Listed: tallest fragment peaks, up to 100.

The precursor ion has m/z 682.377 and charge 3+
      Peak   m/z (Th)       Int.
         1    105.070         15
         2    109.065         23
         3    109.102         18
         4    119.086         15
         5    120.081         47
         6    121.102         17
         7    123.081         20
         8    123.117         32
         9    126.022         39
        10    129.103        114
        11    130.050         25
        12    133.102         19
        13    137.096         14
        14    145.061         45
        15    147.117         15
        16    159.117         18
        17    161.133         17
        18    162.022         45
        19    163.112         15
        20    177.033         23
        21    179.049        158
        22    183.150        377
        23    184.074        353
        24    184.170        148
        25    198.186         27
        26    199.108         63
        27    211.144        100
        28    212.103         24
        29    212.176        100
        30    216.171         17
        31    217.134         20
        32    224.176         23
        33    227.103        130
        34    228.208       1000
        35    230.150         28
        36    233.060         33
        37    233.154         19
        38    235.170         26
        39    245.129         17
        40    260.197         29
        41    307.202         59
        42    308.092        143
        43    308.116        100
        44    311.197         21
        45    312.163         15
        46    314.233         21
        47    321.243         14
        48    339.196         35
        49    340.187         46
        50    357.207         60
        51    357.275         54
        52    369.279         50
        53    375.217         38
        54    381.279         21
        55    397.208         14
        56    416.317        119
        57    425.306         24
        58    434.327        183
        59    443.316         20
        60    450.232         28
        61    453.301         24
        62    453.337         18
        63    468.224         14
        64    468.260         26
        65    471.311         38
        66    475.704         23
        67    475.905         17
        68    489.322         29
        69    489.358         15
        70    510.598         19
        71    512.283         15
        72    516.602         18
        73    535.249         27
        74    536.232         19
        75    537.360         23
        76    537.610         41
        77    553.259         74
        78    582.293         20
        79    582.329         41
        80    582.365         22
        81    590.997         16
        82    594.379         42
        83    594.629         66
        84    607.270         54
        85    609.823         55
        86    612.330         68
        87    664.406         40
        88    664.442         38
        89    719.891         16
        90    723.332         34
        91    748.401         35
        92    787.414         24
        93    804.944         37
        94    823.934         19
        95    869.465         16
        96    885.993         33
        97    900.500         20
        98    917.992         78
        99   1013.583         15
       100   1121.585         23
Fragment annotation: 183.150 a2, 211.144 b2, 512.283 y5, 612.330 y17+++, 719.891 y13++, 748.401 y14++, 787.414 y7, 804.944 y15++, 869.465 y16++, 885.993 y17-CH4SO++, 900.500 y8, 917.992 y17++, 1013.583 y9
Interpretation: PIPELGPNDVLLKM[+15.9949]HSVGI (confidence 0.90)
Modified residues: oxidation on M14; Formula: C92H153N23O27S; Theoretical neutral mass: 2044.1027 Da; Source protein: Sorbitol dehydrogenase (Sord, Q64442); Taxon: Mus musculus; Measured neutral mass: 2044.109 Da

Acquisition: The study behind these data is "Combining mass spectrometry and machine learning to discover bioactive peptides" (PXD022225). Species: Mus musculus. Sample conditions: material: liver; strain: C57BL/KS; genotype: Lepr db/+; health: lean control; time: age 15 weeks. Digestion: none; peptides measured without protease treatment. Ions fragmented via HCD.